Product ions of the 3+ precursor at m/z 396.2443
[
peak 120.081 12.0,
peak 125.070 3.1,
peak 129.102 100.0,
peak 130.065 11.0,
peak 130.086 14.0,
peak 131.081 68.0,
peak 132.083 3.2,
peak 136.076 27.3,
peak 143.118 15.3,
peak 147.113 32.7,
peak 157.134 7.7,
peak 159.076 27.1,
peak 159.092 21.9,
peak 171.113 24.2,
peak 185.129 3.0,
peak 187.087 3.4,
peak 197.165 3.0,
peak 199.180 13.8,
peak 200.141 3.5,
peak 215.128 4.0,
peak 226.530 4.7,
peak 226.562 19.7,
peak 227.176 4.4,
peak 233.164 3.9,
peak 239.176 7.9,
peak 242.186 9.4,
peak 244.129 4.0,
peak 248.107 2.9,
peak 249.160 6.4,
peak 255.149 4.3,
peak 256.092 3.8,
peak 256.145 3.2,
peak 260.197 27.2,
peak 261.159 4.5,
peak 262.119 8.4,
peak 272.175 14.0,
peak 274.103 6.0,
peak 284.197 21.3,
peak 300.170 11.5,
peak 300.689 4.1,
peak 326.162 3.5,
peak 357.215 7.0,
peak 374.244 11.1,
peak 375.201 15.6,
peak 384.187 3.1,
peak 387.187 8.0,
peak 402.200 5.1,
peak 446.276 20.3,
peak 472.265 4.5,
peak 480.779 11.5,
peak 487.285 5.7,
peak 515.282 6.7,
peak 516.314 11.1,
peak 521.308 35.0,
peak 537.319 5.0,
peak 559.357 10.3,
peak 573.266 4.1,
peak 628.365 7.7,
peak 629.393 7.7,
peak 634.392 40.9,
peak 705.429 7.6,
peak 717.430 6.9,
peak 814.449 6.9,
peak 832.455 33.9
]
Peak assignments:
129.102,y1-H2O
130.086,y1-NH3
147.113,y1
159.092,Imm-W
199.180,a2
215.128,y3-NH3++
227.176,b2
242.186,y2-H2O
256.092,DSA-H2O internal
260.197,y2
274.103,DSA internal
357.215,LKD internal
387.187,DSAL internal
402.200,KDSA internal
446.276,y3
472.265,y8-NH3++
480.779,y8++
537.319,y9++
559.357,y4
628.365,b6
717.430,y6
814.449,y7-H2O
832.455,y7
Match: ILKDSALWLK
Probability correct: 0.99
Molecular formula: C57H95N13O14 | Explained intensity: 43% | Cleavages seen: 8 of 9 | Organism: Fervidobacterium pennivorans | Order not fixed by the main ion series: S5-A6

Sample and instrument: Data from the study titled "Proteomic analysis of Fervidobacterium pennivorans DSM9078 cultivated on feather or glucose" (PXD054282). The sample analysed here came from Fervidobacterium pennivorans DSM 9078. The sample: strain: DSM 9078; genome: CP003260. The protein sample was treated with trypsin for digestion. Measurements were performed with Orbitrap Exploris 480 as the instrument.